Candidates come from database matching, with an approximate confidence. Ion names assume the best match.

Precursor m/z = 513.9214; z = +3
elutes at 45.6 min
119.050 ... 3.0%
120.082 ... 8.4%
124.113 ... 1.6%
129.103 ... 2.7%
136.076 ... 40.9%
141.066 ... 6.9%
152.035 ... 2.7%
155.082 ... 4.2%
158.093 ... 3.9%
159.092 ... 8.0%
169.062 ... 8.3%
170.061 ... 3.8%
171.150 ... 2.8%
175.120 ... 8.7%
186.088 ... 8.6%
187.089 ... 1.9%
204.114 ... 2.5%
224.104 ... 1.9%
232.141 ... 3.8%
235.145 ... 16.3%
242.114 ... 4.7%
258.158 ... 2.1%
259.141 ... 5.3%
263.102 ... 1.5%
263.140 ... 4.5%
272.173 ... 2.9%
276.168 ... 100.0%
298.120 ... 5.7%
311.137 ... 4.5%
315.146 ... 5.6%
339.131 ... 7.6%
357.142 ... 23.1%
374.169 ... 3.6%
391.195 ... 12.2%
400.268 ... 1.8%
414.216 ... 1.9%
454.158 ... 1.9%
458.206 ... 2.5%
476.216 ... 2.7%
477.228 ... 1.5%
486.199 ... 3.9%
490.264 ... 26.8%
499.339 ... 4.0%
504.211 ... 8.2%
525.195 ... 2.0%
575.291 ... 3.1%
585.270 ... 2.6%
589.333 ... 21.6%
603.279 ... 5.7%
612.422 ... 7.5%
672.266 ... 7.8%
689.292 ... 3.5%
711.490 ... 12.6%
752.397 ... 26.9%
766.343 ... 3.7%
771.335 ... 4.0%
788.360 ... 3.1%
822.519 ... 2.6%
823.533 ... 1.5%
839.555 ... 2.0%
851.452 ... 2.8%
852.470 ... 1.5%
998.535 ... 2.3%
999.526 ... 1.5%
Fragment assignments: y1 175.120, y2 276.168, y3 391.195, y4 490.264, y5 589.333, y6 752.397, y8 998.535, b2 186.088, b7 689.292, b8 788.360, y2-H2O 258.158, y2-NH3 259.141, y3-NH3 374.169, b2-NH3 169.062, b6-NH3 525.195, b7-NH3 672.266, b8-NH3 771.335, a2 158.093, PG internal 155.082, PGS-H2O internal 224.104, VY-CO internal 235.145, PGS internal 242.114, DF internal 263.102, VY internal 263.140, PGSD internal 357.142, PGSDF internal 504.211, PGSDFV internal 603.279, imm. F 120.082, imm. Y 136.076
Call: ANPGSDFVYVVDTR, probability 99%
Mods: none
Calculated monoisotopic mass: 1538.7365 Da
Precursor error: +3.8 ppm
Matched intensity: 74%
From protein: Phosphatidylinositol-3-phosphate phosphatase MTMR7 (MTMR7, Q9Y216)
Neutral mass: 1538.742 Da
Residues the ladder does not order: A1-N2, P3-D6

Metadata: Taxon: Homo sapiens. Digestion enzyme: trypsin. Fragmentation type: HCD.